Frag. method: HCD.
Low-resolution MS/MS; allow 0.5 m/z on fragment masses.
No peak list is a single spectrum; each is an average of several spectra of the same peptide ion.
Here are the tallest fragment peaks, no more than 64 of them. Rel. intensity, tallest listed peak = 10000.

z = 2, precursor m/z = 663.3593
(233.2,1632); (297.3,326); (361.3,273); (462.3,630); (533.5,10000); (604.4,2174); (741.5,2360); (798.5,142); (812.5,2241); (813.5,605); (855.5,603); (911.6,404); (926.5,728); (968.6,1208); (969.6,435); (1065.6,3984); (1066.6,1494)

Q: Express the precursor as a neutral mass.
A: It comes to 1324.704 Da, via (m/z − 1.00728) × 2.

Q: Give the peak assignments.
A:
| m/z | ion |
|---|---|
| 361.3 | y3 +SVR |
| 604.4 | y5 +GW |
| 741.5 | y6 +H |
| 812.5 | y7 +A |
| 911.6 | y8 +V |
| 968.6 | y9 +G |
| 1065.6 | y10 +P |
| 533.5 | y10²⁺ |
| 233.2 | a2 |
| 813.5 | y7+i |
| 969.6 | y9+i |
| 1066.6 | y10+i |

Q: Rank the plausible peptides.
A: IFPGVAHGWSVR
Confidence in the match: 0.99

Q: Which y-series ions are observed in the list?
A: y3, y5, y6, y7, y8, y9 and y10.

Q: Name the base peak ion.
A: At m/z 533.5: y10²⁺, corresponding to the last 10 residues (PGVAHGWSVR), charge 2+.

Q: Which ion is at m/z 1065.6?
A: Identity of m/z 1065.6: y10 - the last 10 residues (PGVAHGWSVR), charge 1+.